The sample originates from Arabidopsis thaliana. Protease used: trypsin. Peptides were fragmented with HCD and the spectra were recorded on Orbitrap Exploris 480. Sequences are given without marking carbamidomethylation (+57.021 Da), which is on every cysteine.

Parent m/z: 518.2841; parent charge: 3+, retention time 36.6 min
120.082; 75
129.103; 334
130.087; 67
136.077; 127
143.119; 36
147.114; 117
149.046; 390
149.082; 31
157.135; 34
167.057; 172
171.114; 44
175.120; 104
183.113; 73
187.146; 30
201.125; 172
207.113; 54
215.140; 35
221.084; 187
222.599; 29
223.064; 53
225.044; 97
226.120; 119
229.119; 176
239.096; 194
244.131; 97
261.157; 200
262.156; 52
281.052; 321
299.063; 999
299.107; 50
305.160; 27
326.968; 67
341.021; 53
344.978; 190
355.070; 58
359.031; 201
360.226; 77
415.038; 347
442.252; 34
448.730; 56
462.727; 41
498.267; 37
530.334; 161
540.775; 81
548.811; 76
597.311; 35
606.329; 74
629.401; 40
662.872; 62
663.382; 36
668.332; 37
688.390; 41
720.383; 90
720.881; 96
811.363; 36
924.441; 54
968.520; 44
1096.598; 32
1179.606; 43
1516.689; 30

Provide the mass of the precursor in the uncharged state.
In daltons, 1551.830, from (m/z − 1.00728) × 3.

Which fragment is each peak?
y1-H2O 129.10
y2 261.16
b2 229.12
a2 201.13
y5 530.33
y1 147.11
y2-NH3 244.13
y13²⁺ isotope 720.88
y13²⁺ 720.38
b10²⁺ 540.78
y3 360.23
y10²⁺ 548.81
y11²⁺ 606.33
y1-NH3 130.09
y12²⁺ 662.87
b8 924.44
y9 968.52
b8²⁺ 462.73
y6 629.40
b11²⁺ 597.31

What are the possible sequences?
LDLDKSDHVGLVNK
Confidence: confident, 99%
Next best: none found

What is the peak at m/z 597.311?
The signal at m/z 597.311 corresponds to b11²⁺, namely the first 11 residues (LDLDKSDHVGL), charge 2+.

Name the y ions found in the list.
y1, y2, y3, y5, y6, y9, y10, y11, y12 and y13.

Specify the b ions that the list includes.
b2, b8, b10 and b11.